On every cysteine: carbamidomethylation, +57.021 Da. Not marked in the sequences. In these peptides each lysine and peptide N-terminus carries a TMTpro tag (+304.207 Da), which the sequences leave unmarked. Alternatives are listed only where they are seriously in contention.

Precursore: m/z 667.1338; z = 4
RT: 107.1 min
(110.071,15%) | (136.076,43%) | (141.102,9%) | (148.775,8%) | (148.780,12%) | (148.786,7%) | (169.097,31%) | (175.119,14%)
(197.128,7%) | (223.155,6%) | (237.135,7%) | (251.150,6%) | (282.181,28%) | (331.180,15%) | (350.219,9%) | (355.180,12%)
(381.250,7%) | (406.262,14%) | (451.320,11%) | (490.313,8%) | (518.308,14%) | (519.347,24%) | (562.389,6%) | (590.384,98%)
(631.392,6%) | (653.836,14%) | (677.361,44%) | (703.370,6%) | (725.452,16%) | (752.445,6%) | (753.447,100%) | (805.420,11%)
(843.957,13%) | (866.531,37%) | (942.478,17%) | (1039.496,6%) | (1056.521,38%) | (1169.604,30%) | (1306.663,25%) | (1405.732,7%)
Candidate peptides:
#1 TLAYLLPAIVHINHQPYLER, high
Modifications: only the fixed ones | Chemical formula: C119[13C]7H198N30[15N]2O31 | Calculated mass: 2664.5076 Da | Precursor mass error: -0.6 ppm | Matched intensity: 89% | Bonds covered: 14 of 19 | Protein: Probable ATP-dependent RNA helicase DDX17 (DDX17, Q92841) | Taxon: Homo sapiens | Measured neutral mass: 2664.506 Da | Order taken from the database: P7-I9, P16-E19
Assigned peaks: 753.45 [b4], 590.38 [b3], 677.36 [y5], 136.08 [imm. Y], 1056.52 [y8], 866.53 [b5], 169.10 [internal PA], 1169.60 [y9], 282.18 [internal LPA], 1306.66 [y10], 519.35 [b2], 942.48 [y7], 725.45 [a4], 110.07 [imm. H], 518.31 [internal PAIVH], 406.26 [b1], 653.84 [y10++], 175.12 [y1], 843.96 [y14++], 805.42 [y6], 350.22 [internal IVH], 141.10 [internal PA-CO], 1405.73 [y11], 237.14 [internal VH], 381.25 [internal PAIV], 223.16 [internal HI-CO], 1039.50 [y8-NH3], 703.37 [y11++], 631.39 [internal PAIVHI], 251.15 [internal HI], 562.39 [a3]

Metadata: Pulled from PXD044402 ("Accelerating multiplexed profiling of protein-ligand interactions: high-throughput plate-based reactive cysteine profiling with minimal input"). The sample analysed here came from Homo sapiens. The study develops a plate-based, low-input, 18-plex TMT reactive cysteine profiling platform and uses it to screen electrophile libraries and covalent drugs for cysteine engagement in native human cell proteomes. Compound-treated lysates are labelled with a desthiobiotin iodoacetamide probe, multiplexed with TMT, enriched on streptavidin and analysed by LC-MS/MS. Experimental condition: strain: HEK293T; material: cell lysate; extract: DBIA-labelled cysteine peptides, streptavidin enrichment. Cleavage enzyme: trypsin. Setup: Orbitrap Eclipse, HCD.